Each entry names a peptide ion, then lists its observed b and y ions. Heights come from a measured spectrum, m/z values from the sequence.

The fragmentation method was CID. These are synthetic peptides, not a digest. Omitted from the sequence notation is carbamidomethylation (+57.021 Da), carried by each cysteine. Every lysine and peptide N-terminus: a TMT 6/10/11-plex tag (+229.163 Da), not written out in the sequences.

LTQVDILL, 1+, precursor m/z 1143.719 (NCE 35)
343.25	2	b1
444.30	4	b2
572.36	13	b3
671.43	15	b4
786.46	100	b5
899.54	86	b6
1012.62	99	b7

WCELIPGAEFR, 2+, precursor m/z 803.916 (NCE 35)
322.19	35	y2
416.25	15	b1
522.27	2	y4
576.28	8	b2
579.29	2	y5
676.34	73	y6
705.32	37	b3
789.43	15	y7
818.41	42	b4
902.51	23	y8
931.49	100	b5
1028.54	1	b6
1031.55	10	y9
1085.57	3	b7
1156.60	5	b8
1191.58	28	y10
1285.64	34	b9
1432.71	6	b10

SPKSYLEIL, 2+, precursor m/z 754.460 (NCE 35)
317.20	3	b1
429.78	1	b4²⁺
511.31	7	b5²⁺
567.85	13	b6²⁺
632.37	100	b7²⁺
688.91	63	b8²⁺
1134.69	1	b6
1191.72	5	y8
1263.73	1	b7

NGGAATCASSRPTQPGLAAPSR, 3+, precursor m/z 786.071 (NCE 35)
336.20	2	y7²⁺
344.21	8	b1
359.20	8	y3
384.72	6	y8²⁺
401.23	3	b2
430.24	6	y4
458.26	6	b3
501.28	11	y5
529.29	13	b4
547.80	2	y11²⁺
600.33	11	b5
614.36	5	y6
625.85	5	y12²⁺
631.81	56	b11²⁺
669.37	6	y13²⁺
671.38	15	y7
680.34	6	b12²⁺
701.38	15	b6
712.88	5	y14²⁺
730.86	21	b13²⁺
748.40	21	y15²⁺
768.44	100	y8
794.89	15	b14²⁺
828.42	10	y16²⁺
843.41	3	b15²⁺
861.41	6	b7
871.93	26	b16²⁺
878.94	6	y17²⁺
896.49	3	y9
914.46	19	y18²⁺
928.47	26	b17²⁺
932.45	11	b8
949.98	16	y19²⁺
963.99	44	b18²⁺
978.49	6	y20²⁺
997.54	5	y10
999.50	60	b19²⁺
1007.00	18	y21²⁺
1019.48	6	b9
1048.03	5	b20²⁺
1091.55	42	b21²⁺
1094.60	35	y11
1106.51	8	b10
1262.61	2	b11
1588.77	2	b14

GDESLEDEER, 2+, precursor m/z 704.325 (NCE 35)
287.19	7	b1
304.16	50	y2
402.22	40	b2
433.20	60	y3
503.72	6	y8²⁺
531.26	26	b3
548.23	24	y4
618.29	15	b4
677.27	4	y5
731.38	19	b5
790.36	4	y6
860.42	42	b6
877.39	23	y7
975.45	100	b7
1006.43	28	y8
1104.49	55	b8
1121.46	3	y9
1233.53	24	b9

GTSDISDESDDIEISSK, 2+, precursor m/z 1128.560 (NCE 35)
376.28	5	y1
388.24	2	b2
463.31	8	y2
475.27	3	b3
550.34	21	y3
590.30	53	b4
663.42	18	y4
703.38	10	b5
790.41	5	b6
792.47	14	y5
833.91	1	y13²⁺
905.44	100	b7
1020.58	36	y7
1034.48	16	b8
1135.60	2	y8
1222.64	14	y9
1236.54	33	b10
1351.57	82	b11
1464.65	10	b12
1466.71	7	y11
1553.74	18	y12
1593.70	19	b13
1666.82	29	y13
1706.78	16	b14
1781.85	2	y14
1793.81	4	b15
1868.88	3	y15
1880.84	1	b16

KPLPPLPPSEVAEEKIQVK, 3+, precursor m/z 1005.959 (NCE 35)
342.74	1	b2²⁺
376.28	14	y1
399.29	4	b3²⁺
447.81	5	b4²⁺
475.34	8	y2
496.34	1	b5²⁺
537.38	11	y5²⁺
552.88	12	b6²⁺
587.43	73	b1
601.90	8	y6²⁺
603.40	12	y3
649.93	1	b8²⁺
666.42	5	y7²⁺
684.48	5	b2
693.45	1	b9²⁺
701.94	9	y8²⁺
716.49	12	y4
751.47	11	y9²⁺
757.97	5	b10²⁺
797.56	40	b3
807.51	5	b11²⁺
815.99	4	y10²⁺
843.02	4	b12²⁺
859.51	5	y11²⁺
894.62	2	b4
908.04	8	y12²⁺
956.56	66	y13²⁺
991.67	5	b5
1013.10	5	y14²⁺
1061.63	5	y15²⁺
1073.74	8	y5
1104.75	42	b6
1110.16	100	y16²⁺
1150.70	22	b15²⁺
1166.70	4	y17²⁺
1201.81	1	b7
1202.79	8	y6
1207.24	24	b16²⁺
1215.22	100	y18²⁺
1271.27	26	b17²⁺
1298.86	2	b8
1320.80	41	b18²⁺
1331.83	6	y7
1385.89	2	b9
1402.87	11	y8
1501.94	4	y9
1514.93	4	b10
1614.00	2	b11
1630.98	2	y10
1685.04	1	b12
1718.01	2	y11
1814.08	4	b13
1815.06	8	y12
1912.12	13	y13
1943.13	2	b14

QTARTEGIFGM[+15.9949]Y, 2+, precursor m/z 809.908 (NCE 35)
329.12	3	y2
358.23	9	b1
386.14	3	y3
458.76	15	b6²⁺
459.28	8	b2
487.27	5	b7²⁺
530.31	17	b3
533.21	7	y4
543.81	13	b8²⁺
617.34	33	b9²⁺
646.29	51	y5
686.41	7	b4
703.31	7	y6
719.37	100	b11²⁺
787.46	7	b5
916.50	27	b6
933.40	2	y8
973.53	3	b7
1086.61	27	b8
1089.50	3	y9
1160.54	4	y10
1233.68	12	b9
1261.59	8	y11
1290.70	7	b10

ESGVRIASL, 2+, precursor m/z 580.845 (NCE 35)
219.13	13	y2
359.21	40	b1
379.72	100	b5²⁺
436.26	20	b6²⁺
446.24	13	b2
471.78	53	b7²⁺
503.27	33	b3
515.30	60	b8²⁺
559.36	13	y5
602.33	33	b4
715.45	20	y7
802.48	73	y8

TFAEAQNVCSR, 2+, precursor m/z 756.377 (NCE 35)
262.15	3	y2
331.22	31	b1
422.18	15	y3
478.29	35	b2
521.25	20	y4
549.32	37	b3
635.29	23	y5
678.37	100	b4
749.40	21	b5
763.35	11	y6
834.39	93	y7
877.46	32	b6
963.43	44	y8
991.50	35	b7
1034.47	51	y9
1090.57	41	b8
1181.54	67	y10
1250.60	11	b9
1337.64	12	b10

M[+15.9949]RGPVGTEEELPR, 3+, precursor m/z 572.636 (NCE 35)
175.12	7	y1
267.16	6	b2²⁺
272.17	20	y2
295.67	3	b3²⁺
377.21	1	b1
385.26	100	y3
386.70	16	y6²⁺
422.24	4	b6²⁺
437.22	3	y7²⁺
514.30	48	y4
515.26	13	y9²⁺
537.28	74	b8²⁺
592.30	4	y11²⁺
601.81	61	b9²⁺
643.34	38	y5
666.33	87	b10²⁺
670.35	10	y12²⁺
722.87	74	b11²⁺
771.40	12	b12²⁺
772.38	17	y6
873.43	6	y7
930.45	17	y8
1029.52	1	y9
1126.57	3	y10
1183.60	4	y11

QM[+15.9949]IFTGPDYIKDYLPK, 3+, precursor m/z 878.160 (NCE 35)
376.28	22	y1
473.33	33	y2
505.26	6	b2
586.41	6	y3
749.48	100	y4
765.42	6	b4
855.50	39	y10²⁺
864.50	11	y5
866.46	11	b5
934.53	17	y12²⁺
942.50	28	b12²⁺
1008.07	11	y13²⁺
1024.03	17	b13²⁺
1064.61	6	y14²⁺
1080.58	39	b14²⁺
1129.10	22	b15²⁺
1135.57	22	b8